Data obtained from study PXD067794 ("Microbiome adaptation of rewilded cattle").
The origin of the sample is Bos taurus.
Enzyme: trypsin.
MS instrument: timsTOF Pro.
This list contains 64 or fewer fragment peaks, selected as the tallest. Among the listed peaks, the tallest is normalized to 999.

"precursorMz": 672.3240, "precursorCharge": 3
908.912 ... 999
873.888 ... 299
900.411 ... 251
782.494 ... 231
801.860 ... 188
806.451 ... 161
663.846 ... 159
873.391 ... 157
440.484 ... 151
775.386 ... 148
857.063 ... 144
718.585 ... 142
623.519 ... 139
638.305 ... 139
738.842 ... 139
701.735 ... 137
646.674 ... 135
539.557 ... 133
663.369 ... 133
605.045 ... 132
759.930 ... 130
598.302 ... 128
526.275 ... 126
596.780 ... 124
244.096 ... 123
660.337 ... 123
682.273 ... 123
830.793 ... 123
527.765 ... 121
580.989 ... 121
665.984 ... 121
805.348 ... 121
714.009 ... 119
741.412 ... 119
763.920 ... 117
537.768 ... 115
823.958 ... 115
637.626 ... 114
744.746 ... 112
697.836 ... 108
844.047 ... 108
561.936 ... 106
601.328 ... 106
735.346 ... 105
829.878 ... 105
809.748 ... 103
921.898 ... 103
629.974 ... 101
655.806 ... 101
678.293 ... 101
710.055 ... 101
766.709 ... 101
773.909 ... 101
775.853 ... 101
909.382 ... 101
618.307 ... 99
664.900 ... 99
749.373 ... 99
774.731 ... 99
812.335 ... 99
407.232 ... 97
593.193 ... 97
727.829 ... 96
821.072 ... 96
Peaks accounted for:
749.37 → y6
596.78 → y11(2+)
727.83 → y13(2+)
829.88 → y15(2+)
873.39 → y16(2+)
908.91 → y17(2+)
900.41 → y17-NH3(2+)
873.89 → y16(2+) iso1
Best match: VVASGFDFAN(deam)GISM(ox)SPDRK
Confidence in the match: low, 60%
Alternatives: none in contention
Precursor neutral mass: 2013.950 Da